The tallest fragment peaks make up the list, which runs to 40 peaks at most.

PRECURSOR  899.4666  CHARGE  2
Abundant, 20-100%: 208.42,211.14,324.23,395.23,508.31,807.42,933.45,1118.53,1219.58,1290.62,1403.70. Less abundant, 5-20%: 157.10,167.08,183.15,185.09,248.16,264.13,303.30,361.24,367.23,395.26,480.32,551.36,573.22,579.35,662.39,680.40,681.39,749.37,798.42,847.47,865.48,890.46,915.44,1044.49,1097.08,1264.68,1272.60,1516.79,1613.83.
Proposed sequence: PSPLLATGQPSGSEDLTK
Confidence: 99%
Monoisotopic mass: 1796.9156 Da
Matched intensity: 92%
Bond coverage: 10 of 17
Identified fragments:
ion	m/z
y9	933.45
y13	1290.62
y12	1219.58
y11	1118.53
y16 2+	807.42
y14	1403.70
b4	395.23
b5	508.31
int. PL	211.14
int. PLL	324.23
b6	579.35
b9	865.48
int. PLLA	395.26
y16-H2O 2+	798.42
y10-NH3	1044.49
b2	185.09
int. PL-CO	183.15
b3-H2O	264.13
a4	367.23
b7-H2O	662.39
y2	248.16
a5	480.32
y16	1613.83
b7	680.40
y9-H2O	915.44
y13-H2O	1272.60
precursor-H2O 2+	890.46
int. PSGSED	573.22
y7	749.37
y15	1516.79
y3	361.24
a6	551.36
b2-H2O	167.08
b9-H2O	847.47
a2	157.10

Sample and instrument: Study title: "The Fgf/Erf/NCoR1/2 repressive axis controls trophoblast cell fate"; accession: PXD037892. The sample is from Mus musculus. The sample: strain: TSGFP trophoblast stem cell line; material: trophoblast stem cells; genotype: Tbl1x-3xFlag overexpression; treatment: PD0325901; dose: 3 µM; extract: anti-FLAG co-immunoprecipitation of nuclear extract, on-bead digest; method: Q Exactive HF. The proteins were cleaved with trypsin. Fragmentation was carried out by HCD.